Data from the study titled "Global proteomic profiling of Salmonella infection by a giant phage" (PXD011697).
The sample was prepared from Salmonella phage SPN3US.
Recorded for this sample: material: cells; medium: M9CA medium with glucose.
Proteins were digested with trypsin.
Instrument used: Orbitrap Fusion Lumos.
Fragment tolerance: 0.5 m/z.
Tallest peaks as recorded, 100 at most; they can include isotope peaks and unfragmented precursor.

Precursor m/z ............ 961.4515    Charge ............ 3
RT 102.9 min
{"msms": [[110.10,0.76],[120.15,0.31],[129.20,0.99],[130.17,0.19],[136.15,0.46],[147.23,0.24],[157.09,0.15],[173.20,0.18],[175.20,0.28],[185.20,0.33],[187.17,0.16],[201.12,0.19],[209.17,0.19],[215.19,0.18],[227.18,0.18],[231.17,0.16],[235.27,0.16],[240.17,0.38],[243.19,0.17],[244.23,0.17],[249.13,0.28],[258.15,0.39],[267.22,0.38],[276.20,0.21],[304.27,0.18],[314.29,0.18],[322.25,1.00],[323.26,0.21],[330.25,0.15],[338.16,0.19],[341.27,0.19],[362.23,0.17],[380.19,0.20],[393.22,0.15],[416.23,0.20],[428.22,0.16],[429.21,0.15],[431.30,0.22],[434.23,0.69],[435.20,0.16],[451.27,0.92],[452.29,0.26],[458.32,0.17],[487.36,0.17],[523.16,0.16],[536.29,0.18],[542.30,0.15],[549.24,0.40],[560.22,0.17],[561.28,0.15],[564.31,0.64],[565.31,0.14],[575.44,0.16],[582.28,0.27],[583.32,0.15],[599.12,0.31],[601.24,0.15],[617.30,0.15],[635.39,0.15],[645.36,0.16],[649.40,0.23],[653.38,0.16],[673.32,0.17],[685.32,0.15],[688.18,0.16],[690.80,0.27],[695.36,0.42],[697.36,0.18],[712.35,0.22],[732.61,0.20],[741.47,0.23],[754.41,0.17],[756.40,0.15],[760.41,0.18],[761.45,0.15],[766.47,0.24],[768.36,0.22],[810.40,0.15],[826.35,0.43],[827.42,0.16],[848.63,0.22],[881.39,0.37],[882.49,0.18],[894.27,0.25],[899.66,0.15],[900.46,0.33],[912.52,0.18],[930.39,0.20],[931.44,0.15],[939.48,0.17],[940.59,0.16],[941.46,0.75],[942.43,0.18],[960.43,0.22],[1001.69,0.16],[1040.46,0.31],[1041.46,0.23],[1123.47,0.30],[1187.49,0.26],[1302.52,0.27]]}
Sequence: IAHELMADLEKETVDFVDNYDGTEK (99%)
Modifications: none
Monoisotopic mass: 2881.3328 Da
Precursor mass error: -0.0 ppm
Bonds covered: 20 of 24
Neutral mass: 2881.333 Da
Residues whose order the peaks leave open: I1-A2, L9-E10, K11-E12, G22-T23
Peak labels: y1 +K at 147.23; y2 +E at 276.20; y4 +GT at 434.23; y5 +D at 549.24; y6 +Y at 712.35; y7 +N at 826.35; y8 +D at 941.46; y9 +V at 1040.46; y10 +F at 1187.49; y11 +D at 1302.52; y17 2+ at 1001.69; y23 3+ at 900.46; b2 +IA at 185.20; b3 +H at 322.25; b4 +E at 451.27; b5 +L at 564.31; b6 +M at 695.36; b7 +A at 766.47; b8 +D at 881.39; b10 +LE at 1123.47; b12 2+ +KE at 690.80; b13 2+ +T at 741.47; b15 2+ +VD at 848.63; y1-H2O at 129.20; y2-H2O at 258.15; y4-H2O at 416.23; a2 at 157.09; a5 at 536.29; immonium H at 110.10; immonium F at 120.15; immonium Y at 136.15; y4 isotope at 435.20; b4 isotope at 452.29; b5 isotope at 565.31; y7 isotope at 827.42; b8 isotope at 882.49; y8 isotope at 942.43; y9 isotope at 1041.46